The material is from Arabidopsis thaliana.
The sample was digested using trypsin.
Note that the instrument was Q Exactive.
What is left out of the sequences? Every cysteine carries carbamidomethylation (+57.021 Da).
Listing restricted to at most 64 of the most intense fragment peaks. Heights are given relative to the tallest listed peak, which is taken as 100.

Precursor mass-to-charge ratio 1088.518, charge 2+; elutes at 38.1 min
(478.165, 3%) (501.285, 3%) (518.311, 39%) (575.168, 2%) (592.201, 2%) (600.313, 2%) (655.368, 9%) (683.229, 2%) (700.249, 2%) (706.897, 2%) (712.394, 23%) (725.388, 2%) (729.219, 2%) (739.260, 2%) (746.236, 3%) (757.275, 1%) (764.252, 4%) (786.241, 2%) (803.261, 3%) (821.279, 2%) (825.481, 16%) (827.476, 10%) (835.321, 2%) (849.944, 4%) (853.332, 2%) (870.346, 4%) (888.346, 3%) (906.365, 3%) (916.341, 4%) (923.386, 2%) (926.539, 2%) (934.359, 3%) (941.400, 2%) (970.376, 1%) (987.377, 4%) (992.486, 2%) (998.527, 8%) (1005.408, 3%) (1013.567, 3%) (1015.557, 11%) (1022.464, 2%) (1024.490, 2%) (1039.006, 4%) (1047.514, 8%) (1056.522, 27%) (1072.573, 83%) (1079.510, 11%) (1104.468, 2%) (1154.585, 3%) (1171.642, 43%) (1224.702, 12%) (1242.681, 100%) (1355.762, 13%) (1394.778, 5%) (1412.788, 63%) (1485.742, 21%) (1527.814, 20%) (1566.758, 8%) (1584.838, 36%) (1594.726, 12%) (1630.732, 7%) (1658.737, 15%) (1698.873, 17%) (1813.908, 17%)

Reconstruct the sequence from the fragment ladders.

Precursor record: m/z 1088.518 | charge 2+ | neutral mass 2175.021 Da.

y ladder, read from the C-terminal end, beginning with water plus a proton (19.018):
y 518.311: +499.293 = residues not identified by this step
y 655.368: +137.057 = H
y 712.394: +57.026 = G
y 825.481: +113.087 = L/I
y 1015.557: +190.076 = W(+3.99)
y 1072.573: +57.016 = G
y 1171.642: +99.069 = V
y 1242.681: +71.039 = A
y 1355.762: +113.081 = L/I
y 1412.788: +57.026 = G
y 1527.814: +115.026 = D
y 1584.838: +57.024 = G
y 1698.873: +114.035 = N
y 1813.908: +115.035 = D
Subtract the last y ion from the whole peptide (MH+): 362.12 = residues not identified by this step

We read the b series from the N-terminus, starting from a proton (1.007):
b 478.165: +477.158 = residues not identified by this step
b 592.201: +114.036 = N
b 764.252: +172.051 = a mass that would fit D + G
b 821.279: +57.027 = G
b 934.359: +113.080 = L/I
b 1005.408: +71.049 = A
b 1104.468: +99.060 = V
b 1658.737: +554.269 = residues not identified by this step
Taking water and the last b ion from MH+ leaves 499.28 = residues not identified by this step

Reading, N- to C-terminus: <362.12>DNGDGLAVGW(kyn)LGH<499.293> (unresolved stretches are given as masses). L stands for leucine or isoleucine, which have the same mass.

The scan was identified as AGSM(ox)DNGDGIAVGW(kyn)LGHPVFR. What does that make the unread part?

AGSM(ox) weighs 362.126, for the gap of 362.12.
PVFR weighs 499.291, for the gap of 499.293.
Peptide mass: 2175.017 Da (calculated).

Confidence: probable, 90%
Fragment annotation: y4+ at 518.311; y5+ at 655.368; y6+ at 712.394; y7+ at 825.481; y8+ at 1015.557; y9+ at 1072.573; y10+ at 1171.642; y11+ at 1242.681; y12+ at 1355.762; y13+ at 1412.788; y13++ at 706.897; y14+ at 1527.814; y15+ at 1584.838; y16+ at 1698.873; y16++ at 849.944; y17+ at 1813.908; y19++ at 1024.490; b5+ at 478.165; b6+ at 592.201; b8+ at 764.252; b9+ at 821.279; b10+ at 934.359; b11+ at 1005.408; b12+ at 1104.468; b17+ at 1658.737; y4-NH3+ at 501.285; y8-NH3+ at 998.527; y19-CH4SO++ at 992.486; b8-H2O+ at 746.236; b9-CH4SO+ at 757.275; b9-H2O+ at 803.261; b10-H2O+ at 916.341; b11-CH4SO+ at 941.400; b11-H2O+ at 987.377; b17-CH4SO+ at 1594.726; a10+ at 906.365; a17+ at 1630.732; precursor-CH4SO++ at 1056.522; precursor-H2O++ at 1079.510